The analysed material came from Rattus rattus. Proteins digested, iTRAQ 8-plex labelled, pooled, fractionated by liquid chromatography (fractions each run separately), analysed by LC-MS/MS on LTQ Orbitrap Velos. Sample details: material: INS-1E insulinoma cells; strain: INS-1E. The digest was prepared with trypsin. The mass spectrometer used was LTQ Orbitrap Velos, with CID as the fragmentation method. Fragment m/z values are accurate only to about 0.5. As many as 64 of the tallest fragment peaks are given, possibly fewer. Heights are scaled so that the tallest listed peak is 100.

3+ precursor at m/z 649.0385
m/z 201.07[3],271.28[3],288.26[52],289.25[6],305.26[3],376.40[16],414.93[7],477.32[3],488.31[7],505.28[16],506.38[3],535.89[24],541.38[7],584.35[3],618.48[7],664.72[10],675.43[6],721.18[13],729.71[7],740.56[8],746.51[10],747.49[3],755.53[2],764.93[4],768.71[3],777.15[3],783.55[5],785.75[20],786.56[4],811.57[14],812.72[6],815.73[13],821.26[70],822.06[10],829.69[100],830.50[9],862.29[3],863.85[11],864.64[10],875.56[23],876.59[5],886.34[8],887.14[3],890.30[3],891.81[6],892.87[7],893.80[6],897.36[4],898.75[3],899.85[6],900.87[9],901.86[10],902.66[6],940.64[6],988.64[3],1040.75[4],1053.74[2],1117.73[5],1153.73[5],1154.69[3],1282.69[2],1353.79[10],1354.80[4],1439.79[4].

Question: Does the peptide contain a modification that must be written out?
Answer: Yes, specifically an iTRAQ 8-plex tag on the N-terminus.

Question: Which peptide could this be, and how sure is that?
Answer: [+304.2054]-AELGAELEALRAELR [near certain]

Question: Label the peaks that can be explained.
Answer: y2 288.26, y4 488.31, y7 2+ 414.93, y9 2+ 535.89, y12 2+ 664.72, y13 2+ 721.18, y14 2+ 785.75, b1 376.40, b2 505.28, b3 618.48, b4 675.43, b5 746.51, b6 875.56, b7 988.64, b8 1117.73, b11 2+ 729.71, b12 2+ 764.93, b13 2+ 829.69, b14 2+ 886.34, y6-NH3 740.56, y7-NH3 811.57, a2 477.32, b2 13C 506.38, b5 13C 747.49, y7-NH3 13C 812.72, b6 13C 876.59

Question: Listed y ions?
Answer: y2, y4, y7, y9, y12, y13 and y14.